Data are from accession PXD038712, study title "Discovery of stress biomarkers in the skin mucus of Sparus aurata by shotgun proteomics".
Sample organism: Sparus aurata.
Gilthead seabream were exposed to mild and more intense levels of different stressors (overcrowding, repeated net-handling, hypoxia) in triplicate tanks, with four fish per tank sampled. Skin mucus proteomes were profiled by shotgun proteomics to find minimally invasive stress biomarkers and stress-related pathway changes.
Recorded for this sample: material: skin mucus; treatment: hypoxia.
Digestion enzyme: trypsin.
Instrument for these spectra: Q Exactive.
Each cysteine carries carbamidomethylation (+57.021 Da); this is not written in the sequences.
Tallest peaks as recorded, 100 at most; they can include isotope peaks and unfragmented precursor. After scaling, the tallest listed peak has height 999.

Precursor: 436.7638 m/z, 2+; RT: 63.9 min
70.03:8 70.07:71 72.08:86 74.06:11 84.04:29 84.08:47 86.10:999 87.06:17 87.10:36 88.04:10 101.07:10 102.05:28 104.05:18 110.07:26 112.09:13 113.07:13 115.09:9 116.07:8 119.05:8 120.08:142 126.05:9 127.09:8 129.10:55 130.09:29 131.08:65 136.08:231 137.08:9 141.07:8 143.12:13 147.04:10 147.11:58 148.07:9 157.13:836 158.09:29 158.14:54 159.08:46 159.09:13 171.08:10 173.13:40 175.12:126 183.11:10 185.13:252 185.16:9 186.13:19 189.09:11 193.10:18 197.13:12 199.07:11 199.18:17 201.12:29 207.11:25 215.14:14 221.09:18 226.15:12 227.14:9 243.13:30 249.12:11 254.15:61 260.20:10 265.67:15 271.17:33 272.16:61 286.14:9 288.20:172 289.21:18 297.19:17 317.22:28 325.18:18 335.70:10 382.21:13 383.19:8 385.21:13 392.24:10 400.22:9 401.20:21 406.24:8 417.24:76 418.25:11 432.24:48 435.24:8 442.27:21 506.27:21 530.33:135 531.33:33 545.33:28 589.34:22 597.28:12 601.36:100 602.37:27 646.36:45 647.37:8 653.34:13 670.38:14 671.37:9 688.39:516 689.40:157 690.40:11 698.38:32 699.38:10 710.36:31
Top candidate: TGIALEIR (secure)
Precursor mass error: +0.4 ppm | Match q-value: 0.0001 | Protein match: Autophagy related 2B (ATG2B, A0A671U812) | Position in protein: 184-191 | Stretches of unproven order: T1-G2
Fragment annotation:
74.06  a(1)
84.04  imm E-H2O
86.10  imm L/I
87.10  imm L/I M+1
102.05  imm E
112.09  imm R-NH3
131.08  a(2)
141.07  b(2)-H2O
158.09  y(1)-NH3
159.08  b(2)
175.12  y(1)
254.15  b(3)-H2O
265.67  y(4)++
271.17  y(2)-NH3
272.16  b(3)
288.20  y(2)
289.21  y(2) M+1
325.18  b(4)-H2O
400.22  y(3)-NH3
417.24  y(3)
418.25  y(3) M+1
530.33  y(4)
531.33  y(4) M+1
601.36  y(5)
602.37  y(5) M+1